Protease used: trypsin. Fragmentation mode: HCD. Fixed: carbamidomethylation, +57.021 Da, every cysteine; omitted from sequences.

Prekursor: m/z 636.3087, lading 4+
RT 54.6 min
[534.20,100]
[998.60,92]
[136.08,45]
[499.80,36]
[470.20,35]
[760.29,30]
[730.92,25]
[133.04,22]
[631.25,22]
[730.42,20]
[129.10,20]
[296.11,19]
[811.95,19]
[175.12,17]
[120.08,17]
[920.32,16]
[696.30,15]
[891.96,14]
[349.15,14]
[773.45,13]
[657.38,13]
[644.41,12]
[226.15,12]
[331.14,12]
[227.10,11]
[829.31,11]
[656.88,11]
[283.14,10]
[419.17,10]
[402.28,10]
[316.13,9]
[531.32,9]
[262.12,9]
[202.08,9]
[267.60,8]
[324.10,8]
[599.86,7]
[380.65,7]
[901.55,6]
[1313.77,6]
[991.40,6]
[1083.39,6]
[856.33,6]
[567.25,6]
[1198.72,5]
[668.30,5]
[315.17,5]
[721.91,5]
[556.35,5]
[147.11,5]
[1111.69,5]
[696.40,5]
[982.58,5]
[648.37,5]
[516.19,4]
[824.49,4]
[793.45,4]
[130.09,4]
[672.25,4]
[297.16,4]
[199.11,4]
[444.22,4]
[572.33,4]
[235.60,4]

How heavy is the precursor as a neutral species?
Applying (m/z − 1.00728) × 4 yields 2541.206 Da.

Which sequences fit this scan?
1. RM(ox)DDPECYFNSLPKELEVKR: firm, 99%

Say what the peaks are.
175.12 -> y1 +R, 402.28 -> y3 +VK, 531.32 -> y4 +E, 644.41 -> y5 +L, 773.45 -> y6 +E, 901.55 -> y7 +K, 998.60 -> y8 +P, 499.80 -> y8^2, 1111.69 -> y9 +L, 556.35 -> y9^2, 1198.72 -> y10 +S, 599.86 -> y10^2, 656.88 -> y11^2 +N, 730.42 -> y12^2 +F, 811.95 -> y13^2 +Y, 891.96 -> y14^2 +C, 419.17 -> b3 +RM(ox)D, 534.20 -> b4 +D, 267.60 -> b4^2, 631.25 -> b5 +P, 316.13 -> b5^2, 760.29 -> b6 +E, 380.65 -> b6^2, 920.32 -> b7 +C, 1083.39 -> b8 +Y, 648.37 -> y11-NH3^2, 721.91 -> y12-NH3^2, 470.20 -> b4-CH4SO, 516.19 -> b4-H2O, 567.25 -> b5-CH4SO, 696.30 -> b6-CH4SO, 856.33 -> b7-CH4SO, 199.11 -> int. PE-CO, 202.08 -> int. NS, 226.15 -> int. PK, 227.10 -> int. PE, 262.12 -> int. FN, 296.11 -> int. CY-CO, 297.16 -> int. NSL-H2O, 315.17 -> int. NSL, 324.10 -> int. CY, 331.14 -> int. FNS-H2O, 349.15 -> int. FNS, 696.40 -> int. PKELEV, 120.08 -> F immonium, 133.04 -> C(cam) immonium, 136.08 -> Y immonium, 657.38 -> y11^2 M+1, 730.92 -> y12^2 M+1

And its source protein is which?
Kynurenine--oxoglutarate transaminase 3 (KYAT3, Q6YP21), residues 331 to 350.

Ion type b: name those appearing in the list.
b3, b4, b5, b6, b7 and b8.

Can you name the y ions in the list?
y1, y3, y4, y5, y6, y7, y8, y9, y10, y11, y12, y13 and y14.

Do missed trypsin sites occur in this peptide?
The missed-cleavage count is 3, with no cut after R1, K14 and K19.